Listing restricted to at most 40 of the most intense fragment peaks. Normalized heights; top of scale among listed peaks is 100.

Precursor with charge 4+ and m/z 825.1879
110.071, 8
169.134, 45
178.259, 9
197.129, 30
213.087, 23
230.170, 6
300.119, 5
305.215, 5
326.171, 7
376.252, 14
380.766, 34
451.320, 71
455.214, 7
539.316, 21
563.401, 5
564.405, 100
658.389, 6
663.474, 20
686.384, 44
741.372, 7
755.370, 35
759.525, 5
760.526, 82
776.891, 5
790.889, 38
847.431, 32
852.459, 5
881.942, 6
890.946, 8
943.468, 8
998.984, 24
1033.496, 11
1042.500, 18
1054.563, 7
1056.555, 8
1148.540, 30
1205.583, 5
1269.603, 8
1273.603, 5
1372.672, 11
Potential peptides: {"(+304.21)-AYFPC(+57.02)IGC(+57.02)VHAISTDSPDLEPVLK(+304.21)": 0.99}
Modified residues: a TMTpro tag on the N-terminus, carbamidomethylation on C5, carbamidomethylation on C8 and a TMTpro tag on K24 | Monoisotopic mass: 3296.7071 Da | Precursor error: +4.7 ppm | Bond coverage: 18 of 23 | Protein match: Kininogen-1 (Kng1, O08677) | Location: 137-160 | Species: Mus musculus | Measured neutral mass: 3296.722 Da
Marked peaks:
Imm-H	110.071
int PV-CO	169.134
int PV	197.129
int PD	213.087
int DSP	300.119
whole tag	305.215
int PDL	326.171
b1	376.252
y4²⁺	380.766
y1	451.320
int PDLE	455.214
b2	539.316
y2	564.405
a3	658.389
y3	663.474
b3	686.384
b10²⁺	755.370
y4	760.526
b11²⁺	790.889
b12²⁺	847.431
b13-H2O²⁺	881.942
b13²⁺	890.946
b5	943.468
b15²⁺	998.984
b16-H2O²⁺	1033.496
b16²⁺	1042.500
b6	1056.555
b18²⁺	1148.540
b20²⁺	1269.603
b8	1273.603
b9	1372.672

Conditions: Sample from Mus musculus. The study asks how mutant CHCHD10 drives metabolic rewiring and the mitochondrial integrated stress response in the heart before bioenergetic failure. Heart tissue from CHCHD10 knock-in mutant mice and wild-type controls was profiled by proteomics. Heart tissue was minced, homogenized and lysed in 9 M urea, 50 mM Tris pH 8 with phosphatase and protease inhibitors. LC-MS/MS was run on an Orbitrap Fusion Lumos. Recorded for this sample: material: heart. Digestion was done with trypsin. Mass spectrometer: Orbitrap Fusion Lumos. Fragmentation method: HCD.